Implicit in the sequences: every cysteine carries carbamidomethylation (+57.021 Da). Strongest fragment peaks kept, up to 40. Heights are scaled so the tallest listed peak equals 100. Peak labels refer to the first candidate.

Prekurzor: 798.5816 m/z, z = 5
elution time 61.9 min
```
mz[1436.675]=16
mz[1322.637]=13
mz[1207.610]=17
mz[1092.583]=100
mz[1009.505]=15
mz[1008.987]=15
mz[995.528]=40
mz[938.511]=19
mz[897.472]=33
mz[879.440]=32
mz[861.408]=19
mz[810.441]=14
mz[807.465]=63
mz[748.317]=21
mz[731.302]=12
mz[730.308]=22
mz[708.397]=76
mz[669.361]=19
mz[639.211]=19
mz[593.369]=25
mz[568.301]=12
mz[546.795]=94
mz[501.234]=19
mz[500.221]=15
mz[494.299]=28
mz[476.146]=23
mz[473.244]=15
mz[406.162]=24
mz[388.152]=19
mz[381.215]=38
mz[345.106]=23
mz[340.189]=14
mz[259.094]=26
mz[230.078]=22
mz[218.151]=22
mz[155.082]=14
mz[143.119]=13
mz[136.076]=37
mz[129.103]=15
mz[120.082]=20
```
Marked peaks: 120.082 = immonium F, 129.103 = y(1)-H2O, 136.076 = immonium Y, 155.082 = PG internal, 218.151 = y(2), 230.078 = ND internal, 259.094 = b(2), 340.189 = PLE internal, 345.106 = NDD internal, 381.215 = y(3), 388.152 = b(3)-H2O, 406.162 = b(3), 476.146 = MNDD internal, 494.299 = y(4), 500.221 = PGMVD internal, 501.234 = b(4)-H2O, 546.795 = y(10)++, 568.301 = PLEVE internal, 593.369 = y(5), 708.397 = y(6), 730.308 = b(6)-H2O, 748.317 = b(6), 807.465 = y(7), 861.408 = b(7), 879.440 = b(16)++, 938.511 = y(8), 995.528 = y(9), 1008.987 = b(19)++, 1092.583 = y(10), 1207.610 = y(11), 1322.637 = y(12), 1436.675 = y(13)
Ranked matches:
1. EEFINDISGGKPLEVEMAGIEYMNDDPGMVDVLYAK (very high)
Mods: none; Elemental formula: C175H270N40O60S3; Calculated mass: 3987.8468 Da; Precursor mass error: +6.2 ppm; Bonds covered: 18 of 35; Source protein: Activating signal cointegrator 1 complex subunit 1 (ASCC1, Q8N9N2); Position in protein: 233-268; Organism: Homo sapiens; Observed mass: 3987.872 Da

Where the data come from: Source organism: Homo sapiens. The sample was digested using trypsin. Precursor fragmentation: HCD.